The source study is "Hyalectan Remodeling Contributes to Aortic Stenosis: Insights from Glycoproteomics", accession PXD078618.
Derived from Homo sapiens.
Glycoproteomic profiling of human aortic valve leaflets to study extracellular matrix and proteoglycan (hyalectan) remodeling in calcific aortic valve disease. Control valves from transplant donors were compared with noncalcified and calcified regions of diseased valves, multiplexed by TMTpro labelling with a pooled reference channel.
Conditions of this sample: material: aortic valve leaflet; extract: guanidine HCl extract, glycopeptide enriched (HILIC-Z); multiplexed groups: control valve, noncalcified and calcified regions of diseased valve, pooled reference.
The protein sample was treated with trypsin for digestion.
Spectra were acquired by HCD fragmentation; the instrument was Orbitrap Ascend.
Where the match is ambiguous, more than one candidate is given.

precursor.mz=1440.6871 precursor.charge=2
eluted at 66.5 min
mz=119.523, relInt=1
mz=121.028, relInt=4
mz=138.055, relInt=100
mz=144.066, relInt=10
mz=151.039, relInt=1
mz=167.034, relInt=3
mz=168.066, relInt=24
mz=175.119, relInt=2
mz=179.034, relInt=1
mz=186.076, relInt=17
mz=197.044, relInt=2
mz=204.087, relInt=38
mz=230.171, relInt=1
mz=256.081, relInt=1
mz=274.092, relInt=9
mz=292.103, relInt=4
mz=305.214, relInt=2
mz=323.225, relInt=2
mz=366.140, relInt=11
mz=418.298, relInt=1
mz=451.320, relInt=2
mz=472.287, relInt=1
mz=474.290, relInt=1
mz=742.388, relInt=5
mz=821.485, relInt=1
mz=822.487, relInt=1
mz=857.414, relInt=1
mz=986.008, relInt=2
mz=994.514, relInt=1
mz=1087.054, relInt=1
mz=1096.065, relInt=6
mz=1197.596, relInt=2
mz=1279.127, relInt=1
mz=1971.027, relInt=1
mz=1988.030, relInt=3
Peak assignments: 138.055 -> HexNAc fragment; 144.066 -> HexNAc fragment; 168.066 -> HexNAc-2H2O; 175.119 -> y1; 186.076 -> HexNAc-H2O; 204.087 -> HexNAc; 305.214 -> cleaved tag; 366.140 -> HexHexNAc; 418.298 -> b1; 742.388 -> y5; 857.414 -> y6; 994.514 -> Y0²⁺; 1096.065 -> Y1²⁺; 1197.596 -> Y2²⁺; 1988.030 -> Y0
ID: (tmtpro)-LANLTQGEDQYYLR carrying about 892 Da of N-glycan of unsettled composition [fairly confident, 90%]
Measured neutral mass: 2879.360 Da